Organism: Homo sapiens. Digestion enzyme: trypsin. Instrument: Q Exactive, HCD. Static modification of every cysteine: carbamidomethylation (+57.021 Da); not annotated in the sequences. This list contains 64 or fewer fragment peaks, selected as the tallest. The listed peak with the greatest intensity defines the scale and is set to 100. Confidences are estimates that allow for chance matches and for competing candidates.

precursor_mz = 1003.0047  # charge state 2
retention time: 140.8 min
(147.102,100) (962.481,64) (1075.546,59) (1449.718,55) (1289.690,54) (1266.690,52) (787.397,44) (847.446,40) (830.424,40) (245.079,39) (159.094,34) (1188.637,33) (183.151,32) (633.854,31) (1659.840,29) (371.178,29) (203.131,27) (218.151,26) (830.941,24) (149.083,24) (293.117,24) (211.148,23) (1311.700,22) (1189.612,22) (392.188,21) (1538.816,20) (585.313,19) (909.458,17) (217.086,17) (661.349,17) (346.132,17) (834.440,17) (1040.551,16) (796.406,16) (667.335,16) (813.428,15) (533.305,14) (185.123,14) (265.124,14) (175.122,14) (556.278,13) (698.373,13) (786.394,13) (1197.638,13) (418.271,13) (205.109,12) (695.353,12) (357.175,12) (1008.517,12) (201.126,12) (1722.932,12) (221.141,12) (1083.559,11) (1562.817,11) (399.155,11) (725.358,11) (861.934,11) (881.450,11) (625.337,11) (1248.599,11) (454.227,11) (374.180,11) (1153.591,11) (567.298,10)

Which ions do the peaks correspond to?
y2 at 218.151, y4 at 418.271, y5 at 533.305, y6 at 661.349, y7 at 847.446, y8 at 962.481, y9 at 1075.546, y10 at 1188.637, y11 at 1289.690, y12 at 1449.718, y12^2+ at 725.358, y13 at 1562.817, y14 at 1659.840, y14^2+ at 830.424, b2 at 245.079, b3 at 346.132, y2-NH3 at 201.126, a2 at 217.086, internal PLC at 371.178, internal PLCTL at 585.313, W immonium at 159.094

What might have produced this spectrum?
DETPLCTLLDWQDSLAK [90%]

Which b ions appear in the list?
b2 and b3.

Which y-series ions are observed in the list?
y2, y4, y5, y6, y7, y8, y9, y10, y11, y12, y13 and y14.